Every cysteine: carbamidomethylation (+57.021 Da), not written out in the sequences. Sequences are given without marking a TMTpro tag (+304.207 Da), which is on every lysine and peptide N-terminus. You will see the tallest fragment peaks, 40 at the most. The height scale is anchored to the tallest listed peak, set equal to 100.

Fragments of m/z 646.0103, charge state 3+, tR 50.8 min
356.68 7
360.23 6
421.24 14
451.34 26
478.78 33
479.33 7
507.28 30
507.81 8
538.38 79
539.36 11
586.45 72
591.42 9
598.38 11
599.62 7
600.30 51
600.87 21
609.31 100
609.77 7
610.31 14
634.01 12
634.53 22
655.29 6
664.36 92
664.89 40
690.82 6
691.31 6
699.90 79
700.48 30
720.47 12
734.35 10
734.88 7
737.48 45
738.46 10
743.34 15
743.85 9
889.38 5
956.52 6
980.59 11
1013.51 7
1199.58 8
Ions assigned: 356.68 b4^2+, 421.24 b5^2+, 451.34 y1, 478.78 b6^2+, 507.28 b7^2+, 538.38 y2, 539.36 y2 13C, 591.42 y3-H2O or b8-H2O^2+, 598.38 b3, 600.30 b8^2+, 609.31 y3, 655.29 b9-H2O^2+, 664.36 b9^2+, 690.82 b10-H2O^2+, 699.90 b10^2+, 720.47 y4-NH3, 734.35 b11-H2O^2+, 737.48 y4, 743.34 b11^2+, 956.52 b6, 980.59 y6, 1013.51 b7, 1199.58 b8
Proposed peptide: VGHNEDGWQASK
Assignment confidence: 99%
Formula: C72[13C]14H132N20[15N]4O26
Theoretical neutral mass: 1935.0096 Da
Explained intensity: 70%
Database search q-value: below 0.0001
Taxon: Streptomyces formicae
Stretches of unproven order: V1-H3

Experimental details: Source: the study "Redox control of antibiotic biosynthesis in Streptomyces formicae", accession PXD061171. This sample is of Streptomyces formicae origin. Sample conditions: material: whole-cell biomass; medium: SFM agar; time: 5 days growth. Proteins were proteolysed with trypsin. Instrument used: Orbitrap Eclipse. Fragmentation used: CID. Fragment m/z values are accurate only to about 0.5.